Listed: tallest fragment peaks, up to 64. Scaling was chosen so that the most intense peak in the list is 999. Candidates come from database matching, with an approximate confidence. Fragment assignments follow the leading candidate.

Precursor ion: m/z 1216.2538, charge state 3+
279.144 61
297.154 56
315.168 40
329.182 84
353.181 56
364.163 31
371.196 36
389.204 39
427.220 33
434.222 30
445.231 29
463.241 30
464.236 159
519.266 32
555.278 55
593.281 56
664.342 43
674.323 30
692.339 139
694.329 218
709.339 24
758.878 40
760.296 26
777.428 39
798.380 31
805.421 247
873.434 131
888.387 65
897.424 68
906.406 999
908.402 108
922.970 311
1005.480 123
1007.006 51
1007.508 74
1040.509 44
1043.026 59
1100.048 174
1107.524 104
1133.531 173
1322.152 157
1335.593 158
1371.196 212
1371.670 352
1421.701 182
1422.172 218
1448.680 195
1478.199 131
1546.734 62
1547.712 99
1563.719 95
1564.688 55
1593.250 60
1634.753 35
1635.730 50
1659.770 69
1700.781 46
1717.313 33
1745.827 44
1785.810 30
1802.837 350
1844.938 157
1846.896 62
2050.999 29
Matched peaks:
| m/z | ion |
|---|---|
| 464.236 | y4 |
| 593.281 | y5 |
| 694.329 | y6 |
| 906.406 | y8 |
| 1005.480 | y9 |
| 1133.531 | y10 |
| 1335.593 | y12 |
| 1448.680 | y13 |
| 1563.719 | y14 |
| 1634.753 | y15 |
| 1802.837 | y17 |
| 1478.199 | y28(2+) |
| 1546.734 | y29(2+) |
| 1659.770 | y31(2+) |
| 329.182 | b3 |
| 555.278 | b5 |
| 692.339 | b6 |
| 805.421 | b7 |
| 1745.827 | b16 |
| 873.434 | b16(2+) |
| 1844.938 | b17 |
| 922.970 | b17(2+) |
| 1007.006 | b19(2+) |
| 1100.048 | b21(2+) |
| 1371.196 | b26(2+) |
| 888.387 | y8-H2O |
| 1785.810 | y17-NH3 |
| 674.323 | b6-H2O |
| 664.342 | a6 |
| 777.428 | a7 |
| 364.163 | PEH internal |
| 371.196 | AADL internal |
| 1007.508 | b19(2+) M+1 |
Putative IDs: {"TLNPEHLGQGGVQREEVPAADLSDQVPDTESETK": "90%"}
Backbone bonds with an ion: 16 of 33
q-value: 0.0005
From protein: Complement C3 (C3, Q2UVX4)
Protein positions: 945-978
Order taken from the database: T1-N3, P4-E5, G8-E16, P18-A19, S23-D24, P27-D28, S31-K34

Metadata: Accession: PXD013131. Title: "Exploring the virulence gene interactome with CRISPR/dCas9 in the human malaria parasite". Taxonomy: Plasmodium falciparum 3D7. Conditions of this sample: strain: 3D7. The enzyme used for digestion was trypsin. The fragmentation method was HCD, and the measurements were made on Q Exactive HF-X.